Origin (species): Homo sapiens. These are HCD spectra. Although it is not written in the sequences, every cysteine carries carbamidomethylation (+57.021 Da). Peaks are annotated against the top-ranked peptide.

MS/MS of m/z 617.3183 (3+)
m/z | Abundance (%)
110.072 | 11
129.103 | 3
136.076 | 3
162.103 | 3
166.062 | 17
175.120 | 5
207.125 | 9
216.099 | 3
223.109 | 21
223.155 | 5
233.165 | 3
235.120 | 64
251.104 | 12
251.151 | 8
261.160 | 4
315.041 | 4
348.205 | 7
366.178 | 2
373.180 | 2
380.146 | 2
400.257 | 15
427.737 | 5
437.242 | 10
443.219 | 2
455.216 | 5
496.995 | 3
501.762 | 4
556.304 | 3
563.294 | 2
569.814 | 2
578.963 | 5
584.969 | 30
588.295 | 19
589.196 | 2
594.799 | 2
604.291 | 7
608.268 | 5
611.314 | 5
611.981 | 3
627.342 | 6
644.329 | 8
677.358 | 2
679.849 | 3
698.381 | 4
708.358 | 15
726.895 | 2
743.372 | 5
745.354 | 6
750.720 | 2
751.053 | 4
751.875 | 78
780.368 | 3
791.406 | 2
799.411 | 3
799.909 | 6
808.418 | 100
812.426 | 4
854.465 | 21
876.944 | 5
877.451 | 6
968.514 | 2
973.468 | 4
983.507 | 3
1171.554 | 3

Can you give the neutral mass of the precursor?
First m/z − 1.00728, then × 3: 1848.933 Da.

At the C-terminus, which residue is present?
R, arginine.

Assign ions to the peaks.
175.120 is y1; 604.291 is y5; 437.242 is y7++; 501.762 is y8++; 594.799 is y10++; 644.329 is y11++; 679.849 is y12++; 708.358 is y13++; 751.875 is y14++; 808.418 is y15++; 876.944 is y16++; 584.969 is y16+++; 235.120 is b2; 348.205 is b3; 563.294 is b6; 743.372 is y6-NH3; 1171.554 is y10-NH3; 799.411 is y15-H2O++; 799.909 is y15-NH3++; 207.125 is a2; 611.314 is precursor-H2O+++; 216.099 is internal SGA; 223.155 is internal HL-CO; 251.151 is internal HL; 110.072 is H immonium; 877.451 is y16++ isotope

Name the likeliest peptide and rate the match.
{"PHLSGAVGEEIRPSMNR": "99%"}